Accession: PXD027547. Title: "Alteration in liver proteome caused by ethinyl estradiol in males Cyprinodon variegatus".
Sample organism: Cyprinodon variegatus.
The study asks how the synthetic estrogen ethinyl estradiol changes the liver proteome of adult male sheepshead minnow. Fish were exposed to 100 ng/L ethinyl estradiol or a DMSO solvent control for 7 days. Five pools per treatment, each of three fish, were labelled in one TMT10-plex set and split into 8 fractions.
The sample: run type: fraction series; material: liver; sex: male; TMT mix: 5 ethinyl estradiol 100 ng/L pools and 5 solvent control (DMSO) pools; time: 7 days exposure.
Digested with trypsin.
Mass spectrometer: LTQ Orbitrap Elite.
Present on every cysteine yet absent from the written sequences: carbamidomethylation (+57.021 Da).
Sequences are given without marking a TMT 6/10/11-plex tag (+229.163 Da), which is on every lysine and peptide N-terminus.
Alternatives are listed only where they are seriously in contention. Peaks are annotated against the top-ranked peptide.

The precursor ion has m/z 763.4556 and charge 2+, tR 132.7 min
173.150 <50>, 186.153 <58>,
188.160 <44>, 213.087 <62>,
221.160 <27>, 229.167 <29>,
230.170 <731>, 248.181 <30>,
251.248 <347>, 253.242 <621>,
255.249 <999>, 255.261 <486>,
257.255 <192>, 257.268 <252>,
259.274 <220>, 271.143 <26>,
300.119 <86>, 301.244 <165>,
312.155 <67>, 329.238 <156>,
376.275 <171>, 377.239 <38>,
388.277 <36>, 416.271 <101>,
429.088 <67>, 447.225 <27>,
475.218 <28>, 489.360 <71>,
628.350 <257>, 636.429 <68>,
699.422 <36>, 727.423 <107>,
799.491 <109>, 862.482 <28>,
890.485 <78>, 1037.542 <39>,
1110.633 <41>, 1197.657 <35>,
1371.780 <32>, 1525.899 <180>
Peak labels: whole tag (230.170); b4 (628.350); precursor (1525.899); y1 (376.275); a1 (301.244); b1 (329.238); y4 (799.491); b5 (727.423); b2 (416.271); int SPD (300.119); b6 (890.485); y2 (489.360); y3 (636.429); int PDV (312.155); y7 (1110.633); b7 (1037.542); a5 (699.422); a2 (388.277); y8 (1197.657); a6 (862.482); int PDVY (475.218)
Likeliest peptide: VSPDVYFIK - 99%
PTMs: only the fixed ones | Theoretical neutral mass: 1524.8958 Da | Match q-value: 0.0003 | Source protein: Ubiquitin carboxyl-terminal hydrolase (A0A3Q2GR27) | Protein positions: 76-84 | Taxon: Cyprinodon variegatus | Precursor neutral mass: 1524.897 Da | Stretches of unproven order: P3-D4